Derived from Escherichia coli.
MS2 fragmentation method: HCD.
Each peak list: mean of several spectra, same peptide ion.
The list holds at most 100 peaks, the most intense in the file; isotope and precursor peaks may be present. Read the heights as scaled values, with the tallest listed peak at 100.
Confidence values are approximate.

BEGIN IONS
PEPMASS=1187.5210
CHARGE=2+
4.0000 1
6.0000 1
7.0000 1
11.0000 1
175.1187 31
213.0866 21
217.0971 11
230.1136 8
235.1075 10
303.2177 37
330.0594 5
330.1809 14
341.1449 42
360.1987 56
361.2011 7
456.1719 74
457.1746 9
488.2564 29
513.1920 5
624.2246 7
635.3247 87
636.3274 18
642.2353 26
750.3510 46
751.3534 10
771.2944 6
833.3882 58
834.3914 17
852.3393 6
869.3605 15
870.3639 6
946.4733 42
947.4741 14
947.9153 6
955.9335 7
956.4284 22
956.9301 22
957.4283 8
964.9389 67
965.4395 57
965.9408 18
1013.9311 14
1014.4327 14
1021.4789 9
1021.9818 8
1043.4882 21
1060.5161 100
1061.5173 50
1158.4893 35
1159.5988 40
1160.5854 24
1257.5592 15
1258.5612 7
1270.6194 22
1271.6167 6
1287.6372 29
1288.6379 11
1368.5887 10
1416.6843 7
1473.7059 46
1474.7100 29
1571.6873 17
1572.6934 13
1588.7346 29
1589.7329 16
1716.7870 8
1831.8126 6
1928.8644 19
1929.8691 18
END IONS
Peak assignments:
  175.1187 y1 +R
  360.1987 y3 +GQ
  488.2564 y4 +Q
  635.3247 y5 +F
  750.3510 y6 +D
  1158.4893 y9 +NLT(+79.97)
  1257.5592 y10 +V
  1571.6873 y13 +GEQ
  1013.9311 y17(2+)
  235.1075 b2 +FS
  833.3882 y7-98
  946.4733 y8-98
  1060.5161 y9-98
  1287.6372 y11-98
  1368.5887 y11-17
  1416.6843 y12-98
  1473.7059 y13-98
  1588.7346 y14-98
  1716.7870 y15-98
  1831.8126 y16-98
  1928.8644 y17-98
  964.9389 y17-98(2+)
  1021.4789 y18-98(2+)
  217.0971 b2-18
  330.1809 b3-18
  213.0866 internal-PD
  341.1449 internal-PDQ
  456.1719 internal-PDQD
  513.1920 internal-PDQDG
  642.2353 internal-PDQDGE
  361.2011 y3 M+1
  457.1746 internal-PDQD M+1
  636.3274 y5 M+1
  751.3534 y6 M+1
  834.3914 y7-98 M+1
  947.4741 y8-98 M+1
  965.4395 y17-98(2+) M+1
  965.9408 y17-98(2+) M+2
  1014.4327 y17(2+) M+1
  1021.9818 y18-98(2+) M+1
  1061.5173 y9-98 M+1
  1258.5612 y10 M+1
  1288.6379 y11-98 M+1
  1474.7100 y13-98 M+1
  1572.6934 y13 M+1
  1589.7329 y14-98 M+1
  1929.8691 y17-98 M+1
Top hit: FSLPDQDGEQVNLT(+79.97)DFQGQR
Estimated probability: 99%
Close rivals: none found
Modified residues: phosphorylation on T14 | Bond coverage: 10 of 19